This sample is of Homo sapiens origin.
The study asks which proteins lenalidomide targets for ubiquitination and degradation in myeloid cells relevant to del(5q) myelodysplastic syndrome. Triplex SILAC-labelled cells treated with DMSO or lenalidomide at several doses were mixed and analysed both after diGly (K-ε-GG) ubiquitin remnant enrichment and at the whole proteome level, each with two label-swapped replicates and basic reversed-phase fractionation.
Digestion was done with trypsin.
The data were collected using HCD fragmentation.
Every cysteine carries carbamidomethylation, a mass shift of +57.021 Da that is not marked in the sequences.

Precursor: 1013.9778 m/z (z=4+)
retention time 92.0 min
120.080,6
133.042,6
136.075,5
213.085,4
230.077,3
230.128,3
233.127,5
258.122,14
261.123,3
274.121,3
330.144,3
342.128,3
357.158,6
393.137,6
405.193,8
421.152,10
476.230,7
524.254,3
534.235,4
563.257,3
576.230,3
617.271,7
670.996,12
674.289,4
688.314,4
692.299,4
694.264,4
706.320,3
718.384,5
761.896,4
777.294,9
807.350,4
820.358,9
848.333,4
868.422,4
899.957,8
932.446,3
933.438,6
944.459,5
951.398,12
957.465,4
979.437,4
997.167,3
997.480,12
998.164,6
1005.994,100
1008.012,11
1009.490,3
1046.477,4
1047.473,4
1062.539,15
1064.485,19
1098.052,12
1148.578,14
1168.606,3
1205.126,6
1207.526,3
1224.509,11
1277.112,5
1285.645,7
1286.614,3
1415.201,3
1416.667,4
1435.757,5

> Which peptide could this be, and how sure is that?
AWFASEQMICPYCLTALPDEFSPAVSQAHREAIEK (0.99)

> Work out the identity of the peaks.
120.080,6 F immonium
133.042,6 C(cam) immonium
136.075,5 Y immonium
213.085,4 int PD
230.077,3 ?
230.128,3 a2
233.127,5 int PY-CO
258.122,14 b2
261.123,3 int PY
274.121,3 int IC
330.144,3 ?
342.128,3 int PDE
357.158,6 ?
393.137,6 ?
405.193,8 b3
421.152,10 int CPY
476.230,7 b4
524.254,3 ?
534.235,4 int ICPY
563.257,3 b5
576.230,3 int PDEFS
617.271,7 ?
670.996,12 y18+++
674.289,4 b6-H2O
688.314,4 ?
692.299,4 b6
694.264,4 ?
706.320,3 int PYCLTA
718.384,5 y13++
761.896,4 y14++
777.294,9 ?
807.350,4 ?
820.358,9 b7
848.333,4 ?
868.422,4 ?
899.957,8 y16++
932.446,3 ?
933.438,6 ?
944.459,5 ?
951.398,12 b8
957.465,4 y17++
979.437,4 ?
997.167,3 ?
997.480,12 y18-NH3++
998.164,6 ?
1005.994,100 y18++
1008.012,11 ?
1009.490,3 ?
1046.477,4 b9-H2O
1047.473,4 b9-NH3
1062.539,15 y19++
1064.485,19 b9
1098.052,12 y20++
1148.578,14 y21++
1168.606,3 y10
1205.126,6 y22++
1207.526,3 ?
1224.509,11 b10
1277.112,5 ?
1285.645,7 ?
1286.614,3 ?
1415.201,3 y25++
1416.667,4 ?
1435.757,5 y13

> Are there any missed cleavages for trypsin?
The peptide has 1, after R30.

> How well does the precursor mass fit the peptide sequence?
The calculated value is m/z 1013.9799, and the resulting error is -2.1 ppm.